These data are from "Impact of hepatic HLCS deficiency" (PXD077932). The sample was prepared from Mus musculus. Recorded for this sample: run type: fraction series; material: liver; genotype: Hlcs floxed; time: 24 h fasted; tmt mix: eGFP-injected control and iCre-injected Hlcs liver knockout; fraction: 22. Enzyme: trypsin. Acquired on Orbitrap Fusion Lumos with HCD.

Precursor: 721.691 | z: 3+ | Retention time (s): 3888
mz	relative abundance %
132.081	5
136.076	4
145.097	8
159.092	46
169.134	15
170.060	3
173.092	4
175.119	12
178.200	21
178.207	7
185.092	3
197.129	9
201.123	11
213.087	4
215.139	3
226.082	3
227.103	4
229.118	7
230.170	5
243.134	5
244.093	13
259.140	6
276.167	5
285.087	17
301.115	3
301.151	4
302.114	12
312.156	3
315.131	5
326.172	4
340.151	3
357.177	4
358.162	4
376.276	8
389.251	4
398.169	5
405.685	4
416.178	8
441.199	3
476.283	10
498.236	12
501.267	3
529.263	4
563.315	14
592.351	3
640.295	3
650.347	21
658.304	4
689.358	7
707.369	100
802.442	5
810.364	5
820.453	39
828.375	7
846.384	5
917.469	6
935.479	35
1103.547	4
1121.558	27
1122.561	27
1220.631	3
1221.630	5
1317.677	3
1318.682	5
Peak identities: 175.119 -> y1 +R, 276.167 -> y2 +T, 389.251 -> y3 +L, 476.283 -> y4 +S, 563.315 -> y5 +S, 650.347 -> y6 +S, 707.369 -> y7 +G, 820.453 -> y8 +L, 935.479 -> y9 +D, 1121.558 -> y10 +W, 1220.631 -> y11 +V, 1317.677 -> y12 +P, 173.092 -> b2 +TA, 301.151 -> b3 +Q, 416.178 -> b4 +D, 529.263 -> b5 +L, 658.304 -> b6 +E, 846.384 -> b8 +TS, 259.140 -> y2-17, 689.358 -> y7-18, 802.442 -> y8-18, 917.469 -> y9-18, 1103.547 -> y10-18, 398.169 -> b4-18, 640.295 -> b6-18, 828.375 -> b8-18, 145.097 -> a2, 501.267 -> a5, 169.134 -> internal-PV-28, 185.092 -> internal-SP, 197.129 -> internal-PV, 201.123 -> internal-SL, 215.139 -> internal-LT, 229.118 -> internal-DL, 243.134 -> internal-LE, 244.093 -> internal-QD, 302.114 -> internal-WD, 315.131 -> internal-AQD, 340.151 -> internal-DLE-18, 357.177 -> internal-QDL, 358.162 -> internal-DLE, 498.236 -> internal-PVWD, 159.092 -> W immonium, 1122.561 -> y10 iso1, 1318.682 -> y12 iso1
Candidate: TAQDLETSPVWDLGSSSLTR
Est. probability: 0.99
PTMs: none
Formula: C92H147N25O35
Theoretical neutral mass: 2162.0491 Da
Bonds covered: 17 of 19
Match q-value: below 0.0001
Protein: Protein transport protein Sec16A (Sec16a, E9QAT4)
Neutral mass: 2162.051 Da
Order not shown by the fragments: T1-A2, T7-S8